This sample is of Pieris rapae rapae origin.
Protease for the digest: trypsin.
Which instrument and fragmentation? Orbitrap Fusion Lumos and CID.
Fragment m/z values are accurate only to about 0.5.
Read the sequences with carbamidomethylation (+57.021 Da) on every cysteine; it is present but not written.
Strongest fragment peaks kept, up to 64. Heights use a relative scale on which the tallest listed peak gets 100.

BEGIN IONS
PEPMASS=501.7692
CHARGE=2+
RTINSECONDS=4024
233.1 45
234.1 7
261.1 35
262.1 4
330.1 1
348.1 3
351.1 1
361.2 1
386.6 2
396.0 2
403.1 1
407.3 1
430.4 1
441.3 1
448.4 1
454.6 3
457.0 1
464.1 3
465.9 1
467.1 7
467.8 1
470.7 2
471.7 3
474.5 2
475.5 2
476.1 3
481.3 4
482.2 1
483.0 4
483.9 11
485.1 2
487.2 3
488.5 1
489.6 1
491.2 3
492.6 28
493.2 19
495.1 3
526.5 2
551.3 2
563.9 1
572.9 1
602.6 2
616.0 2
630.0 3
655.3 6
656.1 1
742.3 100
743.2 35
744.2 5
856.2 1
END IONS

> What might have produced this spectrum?
FISYMTIK
Estimated confidence: confident

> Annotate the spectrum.
a2 = 233.1, b2 = 261.1, b3 = 348.1, parent-H2O++ = 492.6, y5 = 655.3, y5 isotope = 656.1, y6 = 742.3

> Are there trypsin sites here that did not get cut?
Missed sites: 0.